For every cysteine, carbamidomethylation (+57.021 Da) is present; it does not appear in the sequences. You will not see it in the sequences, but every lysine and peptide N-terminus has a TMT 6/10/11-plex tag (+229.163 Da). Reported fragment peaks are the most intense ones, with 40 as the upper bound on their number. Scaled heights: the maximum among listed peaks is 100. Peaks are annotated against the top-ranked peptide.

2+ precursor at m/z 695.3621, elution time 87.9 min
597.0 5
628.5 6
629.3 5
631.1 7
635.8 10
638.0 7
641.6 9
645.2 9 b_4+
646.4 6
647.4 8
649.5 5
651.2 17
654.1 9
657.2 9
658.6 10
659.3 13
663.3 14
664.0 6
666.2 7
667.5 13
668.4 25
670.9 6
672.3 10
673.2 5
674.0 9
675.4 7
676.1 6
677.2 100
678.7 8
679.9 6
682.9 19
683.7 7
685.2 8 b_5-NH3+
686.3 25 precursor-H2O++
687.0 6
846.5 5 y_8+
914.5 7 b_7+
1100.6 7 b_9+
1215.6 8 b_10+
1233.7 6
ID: GQETGVIGEDR, probability 90%
Modifications: only the fixed ones; Elemental formula: C54[13C]4H97N16[15N]O22; Calculated monoisotopic mass: 1388.7099 Da; Intensity explained: 15%; From protein: UBL fusion protein SDE2 (Sde2, Q5BJN8); Taxon: Rattus norvegicus; Precursor neutral mass: 1388.710 Da; Residues whose order the peaks leave open: G1-E3, G5-I7, G8-E9

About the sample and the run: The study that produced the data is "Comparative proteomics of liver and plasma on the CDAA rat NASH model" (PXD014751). The sample under study is from Rattus norvegicus. Conditions of this sample: strain: Han Wistar (RjHan:WI); time: 12 weeks on diet; diet: CDAA and CSAA animals mixed in one TMT plex. Cleavage enzyme: trypsin. Instrument: Orbitrap Fusion Lumos; fragmentation: CID. Fragments were measured at unit resolution, so match them within 0.5 m/z.